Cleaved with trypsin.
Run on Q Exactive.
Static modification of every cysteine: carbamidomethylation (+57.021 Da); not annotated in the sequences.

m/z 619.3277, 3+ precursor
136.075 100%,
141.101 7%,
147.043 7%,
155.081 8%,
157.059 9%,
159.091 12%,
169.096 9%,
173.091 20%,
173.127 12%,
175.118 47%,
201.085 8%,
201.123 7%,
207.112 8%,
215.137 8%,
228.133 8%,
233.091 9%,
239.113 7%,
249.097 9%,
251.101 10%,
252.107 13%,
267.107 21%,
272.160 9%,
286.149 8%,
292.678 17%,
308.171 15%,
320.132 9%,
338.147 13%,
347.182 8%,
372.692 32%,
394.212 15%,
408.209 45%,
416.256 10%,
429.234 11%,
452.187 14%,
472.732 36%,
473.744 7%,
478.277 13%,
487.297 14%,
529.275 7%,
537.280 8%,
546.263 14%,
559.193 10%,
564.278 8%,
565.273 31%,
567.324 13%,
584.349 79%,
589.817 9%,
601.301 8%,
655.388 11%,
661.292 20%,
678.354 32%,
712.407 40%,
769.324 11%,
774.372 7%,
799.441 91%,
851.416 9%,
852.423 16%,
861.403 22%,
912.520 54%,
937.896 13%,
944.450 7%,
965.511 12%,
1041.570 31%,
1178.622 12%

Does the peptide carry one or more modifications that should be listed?
The answer is no.

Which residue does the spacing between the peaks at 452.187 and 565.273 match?
Gap of 113.086 observed, consistent with residue mass 113.084 for leucine or isoleucine (L/I).

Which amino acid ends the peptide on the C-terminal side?
Residue: arginine (R).

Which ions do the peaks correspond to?
175.12 y1 +R, 416.26 y3 +LQ, 487.30 y4 +A, 584.35 y5 +P, 292.68 y5^2, 655.39 y6 +A, 712.41 y7 +G, 799.44 y8 +S, 912.52 y9 +L, 1041.57 y10 +E, 1178.62 y11 +H, 589.82 y11^2, 201.09 b2 +AE, 338.15 b3 +H, 452.19 b4 +N, 565.27 b5 +L, 678.35 b6 +I, 408.21 b7^2 +H, 944.45 b8 +E, 472.73 b8^2, 529.28 b9^2 +L, 601.30 b11^2 +SG, 286.15 y2-NH3, 567.32 y5-NH3, 320.13 b3-H2O, 564.28 b10-NH3^2, 173.09 a2, 537.28 a5, 141.10 internal AP-CO, 169.10 internal AP, 173.13 internal LS-CO, 201.12 internal LS, 228.13 internal NL, 239.11 internal EH-CO, 249.10 internal EH-H2O, 252.11 internal HN, 267.11 internal EH, 478.28 internal HNLI

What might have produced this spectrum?
AEHNLIHELSGAPALQR
Probability correct: 0.99
Not ruled out: -
Likely co-fragmented peptide: CSSHSPLLISIDQEGGR (3+, m/z 619.30): 546.26 y5, 559.19 b5, 661.29 y6, 769.32 b7, 774.37 y7, 861.40 y8